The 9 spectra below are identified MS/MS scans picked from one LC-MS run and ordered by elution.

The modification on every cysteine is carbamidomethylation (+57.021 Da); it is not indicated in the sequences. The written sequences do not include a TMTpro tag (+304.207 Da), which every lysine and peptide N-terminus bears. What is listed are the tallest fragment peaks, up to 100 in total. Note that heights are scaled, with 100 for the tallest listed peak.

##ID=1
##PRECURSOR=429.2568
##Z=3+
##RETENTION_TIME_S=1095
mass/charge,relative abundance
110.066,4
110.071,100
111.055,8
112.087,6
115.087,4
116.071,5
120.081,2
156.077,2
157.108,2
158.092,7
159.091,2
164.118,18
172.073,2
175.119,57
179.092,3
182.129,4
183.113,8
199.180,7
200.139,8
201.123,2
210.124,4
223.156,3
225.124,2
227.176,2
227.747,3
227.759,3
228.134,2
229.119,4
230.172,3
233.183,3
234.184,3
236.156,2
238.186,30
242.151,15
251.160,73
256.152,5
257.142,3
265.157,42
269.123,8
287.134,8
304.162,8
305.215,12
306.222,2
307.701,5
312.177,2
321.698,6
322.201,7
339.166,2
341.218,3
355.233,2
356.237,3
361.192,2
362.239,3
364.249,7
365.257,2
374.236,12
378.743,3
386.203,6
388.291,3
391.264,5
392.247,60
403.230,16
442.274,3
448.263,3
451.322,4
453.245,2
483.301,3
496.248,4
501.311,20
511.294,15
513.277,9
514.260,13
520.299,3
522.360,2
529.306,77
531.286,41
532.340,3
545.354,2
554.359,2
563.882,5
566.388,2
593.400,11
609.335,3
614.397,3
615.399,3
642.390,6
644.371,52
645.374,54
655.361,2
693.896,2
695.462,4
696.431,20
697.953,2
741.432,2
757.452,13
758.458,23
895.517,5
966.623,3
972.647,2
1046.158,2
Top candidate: SHLIQVER (99%)
Calculated monoisotopic mass: 1284.7475 Da
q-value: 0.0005
Order not shown by the fragments: none
Labelled peaks:
m/z 110.071: immonium H
m/z 529.306: b(2)
m/z 392.247: b(1)
m/z 175.119: y(1)
m/z 644.371: y(5)
m/z 265.157: b(2)++
m/z 531.286: y(4)
m/z 501.311: a(2)
m/z 403.230: y(3)
m/z 511.294: b(2)-H2O
m/z 242.151: internal IQ
m/z 514.260: y(4)-NH3
m/z 757.452: y(6)
m/z 305.215: intact tag
m/z 513.277: y(4)-H2O
m/z 200.139: internal QV-CO
m/z 304.162: y(2)
m/z 287.134: y(2)-NH3
m/z 364.249: a(1)
m/z 158.092: y(1)-NH3
m/z 199.180: internal LI-CO
m/z 386.203: y(3)-NH3
m/z 112.087: immonium R-NH3
m/z 642.390: b(3)
m/z 321.698: b(3)++
m/z 256.152: b(2)-H2O++
m/z 229.119: internal VE
m/z 341.218: internal IQV
m/z 257.142: y(4)-H2O++
m/z 442.274: b(5)++
m/z 614.397: a(3)
m/z 355.233: internal LIQ
m/z 201.123: internal VE-CO
m/z 227.176: internal LI
m/z 157.108: y(1)-H2O
m/z 228.134: internal QV

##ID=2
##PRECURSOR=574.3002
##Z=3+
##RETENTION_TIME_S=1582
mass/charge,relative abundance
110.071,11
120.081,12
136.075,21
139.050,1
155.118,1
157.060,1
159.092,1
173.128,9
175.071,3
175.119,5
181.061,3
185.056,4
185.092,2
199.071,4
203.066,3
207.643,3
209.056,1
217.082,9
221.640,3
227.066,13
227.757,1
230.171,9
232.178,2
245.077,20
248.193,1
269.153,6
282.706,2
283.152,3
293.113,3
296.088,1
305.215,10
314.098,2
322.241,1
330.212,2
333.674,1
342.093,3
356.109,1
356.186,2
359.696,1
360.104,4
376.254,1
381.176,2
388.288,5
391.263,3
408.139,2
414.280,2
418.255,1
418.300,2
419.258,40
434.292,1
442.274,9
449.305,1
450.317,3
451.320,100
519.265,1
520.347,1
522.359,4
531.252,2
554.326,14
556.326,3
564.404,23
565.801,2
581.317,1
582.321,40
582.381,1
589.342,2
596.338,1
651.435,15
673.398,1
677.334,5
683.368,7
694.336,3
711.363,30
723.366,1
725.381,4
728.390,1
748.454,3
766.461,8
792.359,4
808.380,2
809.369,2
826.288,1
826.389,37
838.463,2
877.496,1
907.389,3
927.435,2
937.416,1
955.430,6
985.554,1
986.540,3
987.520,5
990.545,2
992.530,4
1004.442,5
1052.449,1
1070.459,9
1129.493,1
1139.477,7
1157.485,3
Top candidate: NYEDEDSLK (99%)
Calculated monoisotopic mass: 1719.8812 Da
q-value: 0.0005
Order not shown by the fragments: none
Labelled peaks:
m/z 451.320: y(1)
m/z 582.321: b(2)
m/z 419.258: b(1)
m/z 826.389: b(4)
m/z 711.363: b(3)
m/z 564.404: y(2)
m/z 136.075: immonium Y
m/z 245.077: internal ED
m/z 651.435: y(3)
m/z 554.326: a(2)
m/z 227.066: internal ED-H2O
m/z 305.215: intact tag
m/z 1070.459: b(6)
m/z 217.082: internal ED-CO
m/z 766.461: y(4)
m/z 1139.477: b(7)-H2O
m/z 683.368: a(3)
m/z 955.430: b(5)
m/z 360.104: internal DED
m/z 992.530: y(6)-H2O
m/z 185.056: internal DS-H2O
m/z 342.093: internal DED-H2O
m/z 175.071: internal DS-CO
m/z 391.263: a(1)
m/z 694.336: b(3)-NH3
m/z 1157.485: b(7)
m/z 748.454: y(4)-H2O
m/z 293.113: internal YE
m/z 203.066: internal DS
m/z 408.139: internal YED
m/z 927.435: a(5)
m/z 809.369: b(4)-NH3
m/z 808.380: b(4)-H2O
m/z 282.706: y(2)++
m/z 1052.449: b(6)-H2O
m/z 877.496: y(5)-H2O
m/z 937.416: b(5)-H2O
m/z 1129.493: a(7)
m/z 434.292: y(1)-NH3

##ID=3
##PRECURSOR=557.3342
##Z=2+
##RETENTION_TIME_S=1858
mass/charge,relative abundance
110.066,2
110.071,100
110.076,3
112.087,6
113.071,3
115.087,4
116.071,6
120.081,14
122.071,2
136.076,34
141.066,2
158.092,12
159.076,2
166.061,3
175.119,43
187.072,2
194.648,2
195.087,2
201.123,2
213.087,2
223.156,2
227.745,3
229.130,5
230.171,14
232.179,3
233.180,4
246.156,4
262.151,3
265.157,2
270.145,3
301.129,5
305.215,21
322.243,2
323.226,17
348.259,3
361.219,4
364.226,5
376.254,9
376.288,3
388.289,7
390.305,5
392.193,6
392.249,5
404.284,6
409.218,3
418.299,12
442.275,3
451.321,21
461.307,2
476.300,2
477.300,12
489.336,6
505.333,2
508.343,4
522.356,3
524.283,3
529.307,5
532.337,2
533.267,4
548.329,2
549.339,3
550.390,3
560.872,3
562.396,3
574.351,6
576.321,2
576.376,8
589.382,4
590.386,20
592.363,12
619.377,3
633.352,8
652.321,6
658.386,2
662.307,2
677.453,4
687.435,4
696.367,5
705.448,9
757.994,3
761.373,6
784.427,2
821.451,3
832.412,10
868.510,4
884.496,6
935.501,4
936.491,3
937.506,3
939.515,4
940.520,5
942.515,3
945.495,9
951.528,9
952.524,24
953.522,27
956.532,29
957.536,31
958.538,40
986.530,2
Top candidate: ISSIYAR (98%)
Calculated monoisotopic mass: 1112.6514 Da
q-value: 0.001
Order not shown by the fragments: none
Labelled peaks:
m/z 175.119: y(1)
m/z 136.076: immonium Y
m/z 305.215: intact tag
m/z 418.299: b(1)
m/z 592.363: b(3)
m/z 158.092: y(1)-NH3
m/z 705.448: b(4)
m/z 112.087: immonium R-NH3
m/z 392.193: y(3)-NH3
m/z 574.351: b(3)-H2O
m/z 696.367: y(6)
m/z 390.305: a(1)
m/z 229.130: y(2)-NH3
m/z 868.510: b(5)
m/z 677.453: a(4)
m/z 246.156: y(2)
m/z 687.435: b(4)-H2O
m/z 409.218: y(3)
m/z 505.333: b(2)
m/z 548.329: p-H2O++

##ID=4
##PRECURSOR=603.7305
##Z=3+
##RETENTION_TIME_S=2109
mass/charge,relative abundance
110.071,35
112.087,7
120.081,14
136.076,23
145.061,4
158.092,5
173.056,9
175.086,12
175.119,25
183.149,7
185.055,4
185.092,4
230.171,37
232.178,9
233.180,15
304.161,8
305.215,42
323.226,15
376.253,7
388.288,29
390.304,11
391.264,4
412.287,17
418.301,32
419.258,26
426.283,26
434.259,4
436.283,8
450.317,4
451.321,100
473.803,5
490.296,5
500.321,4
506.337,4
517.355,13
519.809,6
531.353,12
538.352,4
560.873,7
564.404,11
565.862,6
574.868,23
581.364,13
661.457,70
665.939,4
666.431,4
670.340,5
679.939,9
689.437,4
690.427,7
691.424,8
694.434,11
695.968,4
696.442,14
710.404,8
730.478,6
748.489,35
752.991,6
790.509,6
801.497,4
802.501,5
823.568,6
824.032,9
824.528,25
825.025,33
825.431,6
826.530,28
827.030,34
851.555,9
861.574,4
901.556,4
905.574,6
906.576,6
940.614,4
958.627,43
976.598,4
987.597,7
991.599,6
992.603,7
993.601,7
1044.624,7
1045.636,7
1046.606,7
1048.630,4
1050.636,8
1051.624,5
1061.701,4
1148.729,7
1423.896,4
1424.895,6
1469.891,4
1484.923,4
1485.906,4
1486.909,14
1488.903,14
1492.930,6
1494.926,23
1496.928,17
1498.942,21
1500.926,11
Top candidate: NKPLSPIK (99%)
Calculated monoisotopic mass: 1808.1705 Da
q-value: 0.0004
Order not shown by the fragments: none
Labelled peaks:
m/z 451.321: y(1)
m/z 661.457: y(3)
m/z 958.627: y(6)
m/z 305.215: intact tag
m/z 748.489: y(4)
m/z 419.258: b(1)
m/z 426.283: b(2)++
m/z 574.868: b(5)++
m/z 531.353: b(4)++
m/z 564.404: y(2)
m/z 679.939: b(7)++
m/z 851.555: b(2)
m/z 1148.729: b(5)
m/z 823.568: a(2)
m/z 565.862: b(5)-H2O++
m/z 730.478: y(4)-H2O
m/z 861.574: y(5)
m/z 940.614: y(6)-H2O
m/z 1061.701: b(4)
m/z 391.264: a(1)
m/z 695.968: y(7)++

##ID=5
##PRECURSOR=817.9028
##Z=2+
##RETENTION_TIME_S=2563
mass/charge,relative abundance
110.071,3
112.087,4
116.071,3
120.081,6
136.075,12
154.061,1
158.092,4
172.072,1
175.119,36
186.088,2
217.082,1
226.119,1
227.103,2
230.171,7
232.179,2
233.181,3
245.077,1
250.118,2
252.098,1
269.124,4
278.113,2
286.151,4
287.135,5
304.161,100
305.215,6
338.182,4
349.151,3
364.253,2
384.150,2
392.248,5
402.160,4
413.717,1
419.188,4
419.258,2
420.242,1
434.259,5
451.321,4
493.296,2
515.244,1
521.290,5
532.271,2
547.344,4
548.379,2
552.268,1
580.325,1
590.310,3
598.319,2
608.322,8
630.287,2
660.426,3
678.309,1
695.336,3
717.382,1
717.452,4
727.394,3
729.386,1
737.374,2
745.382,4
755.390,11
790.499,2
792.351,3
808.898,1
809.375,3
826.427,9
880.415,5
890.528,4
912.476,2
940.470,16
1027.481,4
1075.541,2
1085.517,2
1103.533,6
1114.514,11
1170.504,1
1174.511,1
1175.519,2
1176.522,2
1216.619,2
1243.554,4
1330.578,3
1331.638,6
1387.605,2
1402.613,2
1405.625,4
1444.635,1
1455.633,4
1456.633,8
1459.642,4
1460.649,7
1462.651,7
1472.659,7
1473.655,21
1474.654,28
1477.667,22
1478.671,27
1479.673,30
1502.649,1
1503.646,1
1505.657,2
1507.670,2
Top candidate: SESFANYIDER (99%)
Calculated monoisotopic mass: 1633.7909 Da
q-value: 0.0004
Order not shown by the fragments: none
Labelled peaks:
m/z 304.161: y(2)
m/z 175.119: y(1)
m/z 940.470: b(6)
m/z 136.075: immonium Y
m/z 1114.514: y(9)
m/z 755.390: b(4)
m/z 826.427: b(5)
m/z 608.322: b(3)
m/z 1103.533: b(7)
m/z 1331.638: b(9)
m/z 305.215: intact tag
m/z 120.081: immonium F
m/z 880.415: y(7)
m/z 287.135: y(2)-NH3
m/z 521.290: b(2)
m/z 392.248: b(1)
m/z 158.092: y(1)-NH3
m/z 402.160: y(3)-NH3
m/z 419.188: y(3)
m/z 112.087: immonium R-NH3
m/z 1027.481: y(8)
m/z 286.151: y(2)-H2O
m/z 1243.554: y(10)
m/z 695.336: y(5)
m/z 809.375: y(6)
m/z 727.394: a(4)
m/z 792.351: y(6)-NH3
m/z 349.151: internal ANY
m/z 590.310: b(3)-H2O
m/z 1075.541: a(7)
m/z 532.271: y(4)
m/z 250.118: internal NY-CO
m/z 912.476: a(6)
m/z 493.296: a(2)
m/z 364.253: a(1)
m/z 1085.517: b(7)-H2O
m/z 737.374: b(4)-H2O
m/z 278.113: internal NY
m/z 1216.619: b(8)
m/z 186.088: internal AN
m/z 217.082: internal ES
m/z 515.244: y(4)-NH3
m/z 245.077: internal DE
m/z 580.325: a(3)
m/z 678.309: y(5)-NH3
m/z 808.898: p-H2O++

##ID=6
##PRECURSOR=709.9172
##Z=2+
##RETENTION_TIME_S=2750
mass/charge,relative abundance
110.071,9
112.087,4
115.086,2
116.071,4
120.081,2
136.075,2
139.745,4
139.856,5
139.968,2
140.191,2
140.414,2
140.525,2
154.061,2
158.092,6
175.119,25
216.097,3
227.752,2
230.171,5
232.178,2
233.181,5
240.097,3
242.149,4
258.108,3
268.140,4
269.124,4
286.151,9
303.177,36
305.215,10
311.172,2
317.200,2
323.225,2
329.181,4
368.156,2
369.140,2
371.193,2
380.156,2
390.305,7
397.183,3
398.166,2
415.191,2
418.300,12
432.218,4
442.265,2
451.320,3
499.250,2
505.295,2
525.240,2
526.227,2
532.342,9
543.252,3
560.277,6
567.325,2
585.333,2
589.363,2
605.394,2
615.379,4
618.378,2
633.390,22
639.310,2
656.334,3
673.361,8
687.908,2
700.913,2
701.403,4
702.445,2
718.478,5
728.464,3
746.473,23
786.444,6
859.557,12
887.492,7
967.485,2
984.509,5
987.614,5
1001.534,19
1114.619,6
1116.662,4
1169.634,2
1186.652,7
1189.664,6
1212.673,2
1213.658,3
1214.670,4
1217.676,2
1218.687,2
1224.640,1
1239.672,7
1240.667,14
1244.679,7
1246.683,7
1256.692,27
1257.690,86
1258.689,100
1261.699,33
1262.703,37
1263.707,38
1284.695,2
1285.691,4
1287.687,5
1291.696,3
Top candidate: LNTILQEQR (99%)
Calculated monoisotopic mass: 1417.8214 Da
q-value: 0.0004
Order not shown by the fragments: none
Labelled peaks:
m/z 303.177: y(2)
m/z 175.119: y(1)
m/z 746.473: b(4)
m/z 633.390: b(3)
m/z 1001.534: y(8)
m/z 418.300: b(1)
m/z 859.557: b(5)
m/z 305.215: intact tag
m/z 532.342: b(2)
m/z 286.151: y(2)-NH3
m/z 673.361: y(5)
m/z 887.492: y(7)
m/z 390.305: a(1)
m/z 786.444: y(6)
m/z 158.092: y(1)-NH3
m/z 560.277: y(4)
m/z 987.614: b(6)
m/z 718.478: a(4)
m/z 984.509: y(8)-NH3
m/z 329.181: internal NTI
m/z 701.403: p-NH3++
m/z 1116.662: b(7)
m/z 432.218: y(3)
m/z 112.087: immonium R-NH3
m/z 615.379: b(3)-H2O
m/z 728.464: b(4)-H2O
m/z 656.334: y(5)-NH3
m/z 543.252: y(4)-NH3
m/z 605.394: a(3)
m/z 311.172: internal NTI-H2O
m/z 700.913: p-H2O++
m/z 371.193: internal LQE
m/z 442.265: internal NTIL
m/z 415.191: y(3)-NH3
m/z 499.250: internal LQEQ

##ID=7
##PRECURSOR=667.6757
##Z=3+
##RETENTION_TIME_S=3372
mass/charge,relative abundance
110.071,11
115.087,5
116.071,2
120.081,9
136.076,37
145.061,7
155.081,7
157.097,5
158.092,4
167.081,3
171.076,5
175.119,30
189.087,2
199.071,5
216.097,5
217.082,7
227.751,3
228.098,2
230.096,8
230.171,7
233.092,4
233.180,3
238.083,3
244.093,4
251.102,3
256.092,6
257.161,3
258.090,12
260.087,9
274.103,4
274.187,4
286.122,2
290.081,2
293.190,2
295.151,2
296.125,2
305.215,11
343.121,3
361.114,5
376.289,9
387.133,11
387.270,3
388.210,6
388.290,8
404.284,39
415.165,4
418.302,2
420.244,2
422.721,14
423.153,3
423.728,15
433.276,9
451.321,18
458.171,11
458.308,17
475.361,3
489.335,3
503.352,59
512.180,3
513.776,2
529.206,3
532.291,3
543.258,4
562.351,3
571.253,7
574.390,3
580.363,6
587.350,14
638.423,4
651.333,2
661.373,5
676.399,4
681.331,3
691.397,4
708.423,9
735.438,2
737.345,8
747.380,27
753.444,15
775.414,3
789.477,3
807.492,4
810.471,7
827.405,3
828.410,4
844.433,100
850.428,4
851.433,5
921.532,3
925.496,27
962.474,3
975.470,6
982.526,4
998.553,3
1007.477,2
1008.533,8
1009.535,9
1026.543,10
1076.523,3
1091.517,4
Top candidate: VVYSGDTMPCEALVR (99%)
Calculated monoisotopic mass: 2000.0032 Da
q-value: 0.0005
Order not shown by the fragments: Y3-S4
Labelled peaks:
m/z 844.433: y(7)
m/z 503.352: b(2)
m/z 404.284: b(1)
m/z 136.076: immonium Y
m/z 175.119: y(1)
m/z 925.496: b(6)
m/z 747.380: y(6)
m/z 458.308: y(4)
m/z 753.444: b(4)
m/z 587.350: y(5)
m/z 422.721: y(7)++
m/z 258.090: internal PC
m/z 305.215: intact tag
m/z 458.171: internal PCEA
m/z 387.133: internal PCE
m/z 1026.543: b(7)
m/z 376.289: a(1)
m/z 1009.535: b(7)-H2O iso1
m/z 260.087: internal SGD
m/z 1008.533: b(7)-H2O
m/z 230.096: internal PC-CO
m/z 145.061: internal SG
m/z 571.253: internal PCEAL
m/z 810.471: b(5)
m/z 217.082: internal DT
m/z 975.470: y(8)
m/z 256.092: internal GDT-H2O
m/z 199.071: internal DT-H2O
m/z 361.114: internal CEA
m/z 274.103: internal GDT
m/z 638.423: a(3)
m/z 158.092: y(1)-NH3
m/z 274.187: y(2)
m/z 233.092: internal YS-H2O
m/z 423.153: internal YSGD
m/z 1076.523: y(9)
m/z 257.161: y(2)-NH3
m/z 827.405: y(7)-NH3
m/z 387.270: y(3)
m/z 251.102: internal YS
m/z 475.361: a(2)
m/z 998.553: a(7)
m/z 189.087: internal DT-CO
m/z 290.081: internal CE
m/z 735.438: b(4)-H2O

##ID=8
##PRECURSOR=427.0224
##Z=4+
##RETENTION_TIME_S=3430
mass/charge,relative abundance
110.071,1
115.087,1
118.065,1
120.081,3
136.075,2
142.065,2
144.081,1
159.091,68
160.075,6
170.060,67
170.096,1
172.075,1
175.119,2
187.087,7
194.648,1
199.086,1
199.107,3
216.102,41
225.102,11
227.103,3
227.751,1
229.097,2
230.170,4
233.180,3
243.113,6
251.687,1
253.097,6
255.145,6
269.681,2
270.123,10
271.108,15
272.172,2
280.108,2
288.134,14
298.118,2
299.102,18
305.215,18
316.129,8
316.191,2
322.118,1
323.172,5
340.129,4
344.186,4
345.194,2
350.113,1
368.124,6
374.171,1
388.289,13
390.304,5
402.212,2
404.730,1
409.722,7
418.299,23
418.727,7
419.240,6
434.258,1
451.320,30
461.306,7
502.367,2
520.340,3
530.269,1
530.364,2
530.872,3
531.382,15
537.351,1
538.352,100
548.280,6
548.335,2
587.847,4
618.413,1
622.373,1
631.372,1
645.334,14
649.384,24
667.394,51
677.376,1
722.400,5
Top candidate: IIPKPEFPR (90%)
Calculated monoisotopic mass: 1704.0584 Da
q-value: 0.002
Order not shown by the fragments: P3-K4
Labelled peaks:
m/z 418.299: b(1)
m/z 305.215: intact tag
m/z 531.382: b(2)
m/z 645.334: y(5)
m/z 419.240: y(3)
m/z 255.145: y(2)-NH3
m/z 548.280: y(4)
m/z 390.304: a(1)
m/z 323.172: y(5)++
m/z 587.847: y(7)++
m/z 530.872: b(4)++
m/z 120.081: immonium F
m/z 175.119: y(1)
m/z 272.172: y(2)
m/z 402.212: y(3)-NH3
m/z 530.269: y(4)-H2O

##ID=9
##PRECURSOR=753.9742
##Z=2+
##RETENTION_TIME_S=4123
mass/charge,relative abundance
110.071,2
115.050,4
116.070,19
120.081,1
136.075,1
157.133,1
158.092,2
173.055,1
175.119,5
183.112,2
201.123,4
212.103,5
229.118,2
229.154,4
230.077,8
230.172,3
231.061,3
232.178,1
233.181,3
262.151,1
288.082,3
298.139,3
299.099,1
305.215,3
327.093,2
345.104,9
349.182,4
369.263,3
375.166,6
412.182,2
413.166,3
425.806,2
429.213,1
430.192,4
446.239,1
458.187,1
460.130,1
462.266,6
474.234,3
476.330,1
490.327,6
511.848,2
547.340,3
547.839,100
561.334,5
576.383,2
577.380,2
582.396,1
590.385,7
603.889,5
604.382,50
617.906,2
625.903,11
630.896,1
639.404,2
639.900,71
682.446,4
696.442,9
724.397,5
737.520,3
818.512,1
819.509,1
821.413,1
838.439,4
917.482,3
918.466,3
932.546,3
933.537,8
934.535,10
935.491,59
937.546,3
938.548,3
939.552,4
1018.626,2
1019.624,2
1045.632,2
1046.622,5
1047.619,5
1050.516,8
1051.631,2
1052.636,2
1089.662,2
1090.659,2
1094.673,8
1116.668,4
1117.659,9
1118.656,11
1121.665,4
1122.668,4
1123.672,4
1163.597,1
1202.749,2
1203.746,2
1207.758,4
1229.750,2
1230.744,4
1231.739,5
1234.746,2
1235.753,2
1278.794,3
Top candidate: KLEDIALP (90%)
Calculated monoisotopic mass: 1505.9314 Da
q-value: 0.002
Order not shown by the fragments: L2-D4
Labelled peaks:
m/z 547.839: b(4)++
m/z 639.900: b(6)++
m/z 604.382: b(5)++
m/z 116.070: y(1)
m/z 696.442: b(7)++
m/z 1094.673: b(4)
m/z 229.154: y(2)
m/z 201.123: internal DI-CO
m/z 1207.758: b(5)
m/z 1278.794: b(6)
m/z 737.520: b(1)
m/z 305.215: intact tag
m/z 229.118: internal DI
m/z 630.896: b(6)-H2O++

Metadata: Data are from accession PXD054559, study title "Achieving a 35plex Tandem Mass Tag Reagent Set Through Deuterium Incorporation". Source species: Homo sapiens. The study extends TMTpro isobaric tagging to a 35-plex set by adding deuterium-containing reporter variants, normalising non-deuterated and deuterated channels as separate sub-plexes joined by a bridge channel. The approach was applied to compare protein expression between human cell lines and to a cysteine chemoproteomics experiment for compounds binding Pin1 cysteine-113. Conditions of this sample: material: cells. Protease: trypsin. Fragmentation type: HCD.